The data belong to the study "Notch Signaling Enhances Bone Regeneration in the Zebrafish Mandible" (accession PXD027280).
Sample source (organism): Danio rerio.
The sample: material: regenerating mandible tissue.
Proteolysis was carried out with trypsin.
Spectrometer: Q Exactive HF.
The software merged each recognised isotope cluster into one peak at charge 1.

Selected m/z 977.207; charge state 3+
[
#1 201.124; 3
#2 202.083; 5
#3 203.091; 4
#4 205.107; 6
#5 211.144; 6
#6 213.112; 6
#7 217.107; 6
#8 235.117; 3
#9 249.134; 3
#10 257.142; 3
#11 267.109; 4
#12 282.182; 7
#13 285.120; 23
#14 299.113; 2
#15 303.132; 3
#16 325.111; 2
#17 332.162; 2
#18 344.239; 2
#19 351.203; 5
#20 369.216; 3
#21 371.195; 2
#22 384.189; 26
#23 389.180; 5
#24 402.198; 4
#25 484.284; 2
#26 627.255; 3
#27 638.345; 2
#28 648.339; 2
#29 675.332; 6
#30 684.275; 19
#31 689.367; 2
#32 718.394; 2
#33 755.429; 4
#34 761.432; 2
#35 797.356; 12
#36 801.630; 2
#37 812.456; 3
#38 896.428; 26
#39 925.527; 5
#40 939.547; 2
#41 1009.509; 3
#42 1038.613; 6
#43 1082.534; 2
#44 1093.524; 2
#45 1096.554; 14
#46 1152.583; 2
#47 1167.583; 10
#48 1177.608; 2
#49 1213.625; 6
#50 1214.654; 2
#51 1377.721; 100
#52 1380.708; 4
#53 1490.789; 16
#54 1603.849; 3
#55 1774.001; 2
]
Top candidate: NSTVPSSVLTAVGLLLPIASIVIGEC(cam)YR
ID confidence: 99%
Monoisotopic mass: 2928.5994 Da
Share of listed intensity explained: 73%
Organism: Danio rerio
Observed mass: 2928.599 Da
Ions assigned:
m/z 201.124: TV internal
m/z 202.083: b2
m/z 211.144: LP internal
m/z 282.182: PIA internal
m/z 285.120: b3-H2O
m/z 303.132: b3
m/z 369.216: PIAS internal
m/z 371.195: VPSS internal
m/z 384.189: b4-H2O
m/z 402.198: b4
m/z 627.255: y4
m/z 684.275: y5
m/z 689.367: y12^2
m/z 797.356: y6
m/z 896.428: y7
m/z 1009.509: y8
m/z 1096.554: y9
m/z 1167.583: y10
m/z 1213.625: b13
m/z 1377.721: y12
m/z 1490.789: y13
m/z 1774.001: y16